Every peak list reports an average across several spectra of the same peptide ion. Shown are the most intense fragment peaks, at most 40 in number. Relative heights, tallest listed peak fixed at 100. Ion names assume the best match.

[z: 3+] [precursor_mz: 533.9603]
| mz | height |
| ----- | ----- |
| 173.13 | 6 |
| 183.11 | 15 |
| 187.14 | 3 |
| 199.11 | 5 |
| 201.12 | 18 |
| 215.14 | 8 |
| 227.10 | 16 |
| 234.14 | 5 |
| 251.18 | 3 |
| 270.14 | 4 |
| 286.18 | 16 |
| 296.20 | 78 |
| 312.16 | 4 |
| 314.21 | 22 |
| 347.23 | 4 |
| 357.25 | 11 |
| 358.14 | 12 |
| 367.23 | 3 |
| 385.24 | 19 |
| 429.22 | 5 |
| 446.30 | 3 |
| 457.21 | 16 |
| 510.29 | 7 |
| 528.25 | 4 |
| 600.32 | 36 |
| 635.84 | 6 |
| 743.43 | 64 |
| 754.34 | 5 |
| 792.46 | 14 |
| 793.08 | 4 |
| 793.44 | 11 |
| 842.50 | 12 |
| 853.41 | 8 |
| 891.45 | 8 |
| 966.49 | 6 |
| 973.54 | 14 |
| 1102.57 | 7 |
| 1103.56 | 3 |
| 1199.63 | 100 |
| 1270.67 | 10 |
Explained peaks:
234.14	y2
347.23	y3
446.30	y4
743.43	y7
842.50	y8
201.12	b2
314.21	b3
385.24	b4
215.14	y4-NH3++
183.11	b2-H2O
296.20	b3-H2O
367.23	b4-H2O
793.44	b8-CH4SO
173.13	a2
357.25	a4
199.11	int PE-CO
227.10	int PE
286.18	int TLA
510.29	int PAEVI
Interpretation: VTLAPEM(ox)VPAEVISK (98%)
Mods: oxidation on M7 | Molecular formula: C71H122N16O23S | Calculated mass: 1598.8589 Da | Intensity explained: 54% | Bond coverage: 8 of 14 | Protein match: N-acetylglucosamine-6-phosphate deacetylase (nagA, P0AF18) | Position in protein: 169-183 | Residues whose order the peaks leave open: V1-T2, P5-M7, P9-E11, S14-K15

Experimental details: The specimen is from Escherichia coli. Dissociation method: HCD.